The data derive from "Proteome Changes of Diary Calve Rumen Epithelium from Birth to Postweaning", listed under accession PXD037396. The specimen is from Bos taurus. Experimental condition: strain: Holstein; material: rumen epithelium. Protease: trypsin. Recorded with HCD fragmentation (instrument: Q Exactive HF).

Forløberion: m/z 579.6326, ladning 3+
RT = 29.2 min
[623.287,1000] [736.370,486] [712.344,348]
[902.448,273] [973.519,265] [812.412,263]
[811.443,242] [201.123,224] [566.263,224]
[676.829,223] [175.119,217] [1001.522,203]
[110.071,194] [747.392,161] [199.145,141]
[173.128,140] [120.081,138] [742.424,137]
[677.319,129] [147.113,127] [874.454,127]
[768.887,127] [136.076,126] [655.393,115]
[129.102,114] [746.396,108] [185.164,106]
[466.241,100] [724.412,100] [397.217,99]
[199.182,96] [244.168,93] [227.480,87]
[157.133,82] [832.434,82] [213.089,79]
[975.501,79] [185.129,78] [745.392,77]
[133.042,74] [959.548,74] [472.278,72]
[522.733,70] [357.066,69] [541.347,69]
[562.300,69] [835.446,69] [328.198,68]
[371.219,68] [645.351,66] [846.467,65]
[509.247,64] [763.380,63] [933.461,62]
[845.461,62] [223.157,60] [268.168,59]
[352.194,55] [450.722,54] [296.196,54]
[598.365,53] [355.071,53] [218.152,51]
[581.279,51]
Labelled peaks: y7 (623.287) | y8 (736.370) | b9 (902.448) | a10 (973.519) | y6 (566.263) | y1 (175.119) | b10 (1001.522) | b8 (742.424) | a9 (874.454) | Imm-Y (136.076) | b7 (655.393) | b8-H2O (724.412) | Imm-C(cam) (133.042) | b5 (541.347) | y9 (835.446) | b7++ (328.198) | y5 (509.247) | b6 (598.365)
Candidate: RISIAGGSC(cam)VIGGGYGGR
Reliability: 99%
Other possibilities: nothing close
Elemental formula: C72H121N25O23S | Error: -1.6 ppm | Intensity explained: 43% | Bonds covered: 10 of 17 | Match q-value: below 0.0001 | Neutral mass: 1735.876 Da